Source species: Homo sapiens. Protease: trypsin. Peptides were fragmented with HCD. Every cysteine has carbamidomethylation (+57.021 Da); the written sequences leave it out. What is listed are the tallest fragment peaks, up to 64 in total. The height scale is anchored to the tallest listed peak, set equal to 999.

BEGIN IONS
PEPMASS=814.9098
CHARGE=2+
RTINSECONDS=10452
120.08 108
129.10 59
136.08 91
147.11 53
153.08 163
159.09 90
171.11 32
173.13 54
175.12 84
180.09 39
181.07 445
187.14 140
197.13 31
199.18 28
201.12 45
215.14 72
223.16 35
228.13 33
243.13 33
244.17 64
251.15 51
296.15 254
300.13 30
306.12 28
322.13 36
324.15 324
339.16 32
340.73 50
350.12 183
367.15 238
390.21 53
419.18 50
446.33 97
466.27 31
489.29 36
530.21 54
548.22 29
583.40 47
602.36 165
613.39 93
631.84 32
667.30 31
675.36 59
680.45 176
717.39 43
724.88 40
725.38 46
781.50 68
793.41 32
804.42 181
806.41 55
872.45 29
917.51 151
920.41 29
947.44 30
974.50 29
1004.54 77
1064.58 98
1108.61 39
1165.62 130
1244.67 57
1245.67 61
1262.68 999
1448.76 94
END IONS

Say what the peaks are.
y12+ = 1262.68; b1+ = 181.07; b2+ = 367.15; y8+ = 804.42; y6+ = 602.36; a1+ = 153.08; y9+ = 917.51; y11+ = 1165.62; F immonium = 120.08; y10+ = 1064.58; y13+ = 1448.76; W immonium = 159.09; y1+ = 175.12; y12-H2O+ M+1 = 1245.67; y12-H2O+ = 1244.67; int. IS-CO = 173.13; y4+ = 390.21; y13++ M+1 = 725.38; int. IS = 201.12; y7+ = 717.39; y13++ = 724.88; int. VGA = 228.13; y12++ = 631.84; a2+ = 339.16

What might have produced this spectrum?
[Carbamyl]-HWPTFISDIVGASR
P(correct): 99%

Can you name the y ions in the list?
y1, y4, y6, y7, y8, y9, y10, y11, y12 and y13.

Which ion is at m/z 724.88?
At m/z 724.88: y13++, corresponding to the last 13 residues (WPTFISDIVGASR), charge 2+.

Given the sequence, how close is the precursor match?
The m/z should be 814.9126 in theory, so the error is -3.5 ppm.

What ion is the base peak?
m/z 1262.68 represents y12+, namely the last 12 residues (PTFISDIVGASR), charge 1+.